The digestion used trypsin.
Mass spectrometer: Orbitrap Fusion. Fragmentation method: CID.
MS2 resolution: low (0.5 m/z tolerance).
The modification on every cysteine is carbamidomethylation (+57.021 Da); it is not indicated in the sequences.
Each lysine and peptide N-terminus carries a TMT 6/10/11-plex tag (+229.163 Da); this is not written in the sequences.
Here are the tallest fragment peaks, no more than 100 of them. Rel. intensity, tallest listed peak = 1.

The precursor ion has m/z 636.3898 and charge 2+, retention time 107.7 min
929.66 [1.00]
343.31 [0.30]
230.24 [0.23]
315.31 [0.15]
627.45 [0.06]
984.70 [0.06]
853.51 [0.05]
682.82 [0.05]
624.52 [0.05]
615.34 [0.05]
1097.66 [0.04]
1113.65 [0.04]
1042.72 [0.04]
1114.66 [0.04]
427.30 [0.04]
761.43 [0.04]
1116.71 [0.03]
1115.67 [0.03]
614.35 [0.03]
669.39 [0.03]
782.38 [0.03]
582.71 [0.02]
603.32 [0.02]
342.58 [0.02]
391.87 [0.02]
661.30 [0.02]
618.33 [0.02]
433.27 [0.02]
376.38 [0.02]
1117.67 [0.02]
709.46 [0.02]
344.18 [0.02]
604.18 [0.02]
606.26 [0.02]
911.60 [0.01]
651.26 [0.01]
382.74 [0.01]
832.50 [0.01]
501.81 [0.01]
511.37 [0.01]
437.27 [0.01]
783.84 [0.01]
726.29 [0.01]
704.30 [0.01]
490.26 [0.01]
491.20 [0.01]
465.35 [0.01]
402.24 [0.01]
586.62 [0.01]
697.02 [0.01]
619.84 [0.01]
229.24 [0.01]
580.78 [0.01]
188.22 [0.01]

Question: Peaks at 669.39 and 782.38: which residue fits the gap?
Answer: A residue mass of 113.08, that of leucine or isoleucine (L/I), matches the observed gap of 112.99.

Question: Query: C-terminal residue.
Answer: The residue is arginine (R).

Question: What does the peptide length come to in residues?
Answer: It contains 10 residues.

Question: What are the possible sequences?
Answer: {"LPAGTIAMIR": "99%"}

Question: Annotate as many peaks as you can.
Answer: 315.31 a(1); 343.31 b(1); 603.32 y(5); 627.45 p-H2O²⁺; 669.39 b(5); 761.43 y(7); 782.38 b(6); 853.51 b(7); 929.66 y(9); 984.70 b(8); 1097.66 b(9)

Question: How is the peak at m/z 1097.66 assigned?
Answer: Ion b(9) is the peak at m/z 1097.66: the first 9 residues (LPAGTIAMI), charge 1+.

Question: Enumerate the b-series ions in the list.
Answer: b1, b5, b6, b7, b8 and b9.

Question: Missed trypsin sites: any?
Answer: There are none.

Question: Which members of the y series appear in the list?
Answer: y5, y7 and y9.